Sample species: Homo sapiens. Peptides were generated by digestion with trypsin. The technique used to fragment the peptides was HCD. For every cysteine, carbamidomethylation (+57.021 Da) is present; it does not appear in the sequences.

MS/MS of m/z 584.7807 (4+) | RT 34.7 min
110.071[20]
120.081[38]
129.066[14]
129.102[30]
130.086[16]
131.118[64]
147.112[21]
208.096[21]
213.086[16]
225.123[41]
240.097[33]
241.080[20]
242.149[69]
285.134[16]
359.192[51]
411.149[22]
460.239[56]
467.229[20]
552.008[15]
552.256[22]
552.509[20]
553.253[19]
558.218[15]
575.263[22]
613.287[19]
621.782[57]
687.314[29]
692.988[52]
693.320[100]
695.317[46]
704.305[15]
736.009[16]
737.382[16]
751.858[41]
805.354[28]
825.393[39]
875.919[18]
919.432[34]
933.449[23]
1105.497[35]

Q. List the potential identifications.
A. LQQESTFLFHGN[+0.9840]KTEDTPDK (very high, 99%)

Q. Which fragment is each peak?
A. imm. H at 110.07, imm. F at 120.08, y1-H2O at 129.10, y1-NH3 at 130.09, y1 at 147.11, PD internal at 213.09, b2-NH3 at 225.12, b2 at 242.15, FH internal at 285.13, y3 at 359.19, y4 at 460.24, y8^2 at 467.23, y10^2 at 553.25, y5 at 575.26, y16^3 at 613.29, y11^2 at 621.78, b12-H2O^2 at 693.32, y12^2 at 695.32, y6 at 704.31, y13^2 at 751.86, y7 at 805.35, y14^2 at 825.39, y15^2 at 875.92, y16^2 at 919.43, y8 at 933.45, y10 at 1105.50

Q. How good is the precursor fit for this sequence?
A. The error is -1.3 ppm relative to the theoretical m/z of 584.7815.

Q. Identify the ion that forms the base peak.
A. Peak at m/z 693.320, assigned b12-H2O^2: the first 12 residues (LQQESTFLFHGN), charge 2+ after loss of water.

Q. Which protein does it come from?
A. Nuclear pore complex protein Nup50 (NUP50, Q9UKX7), residues 230 to 249.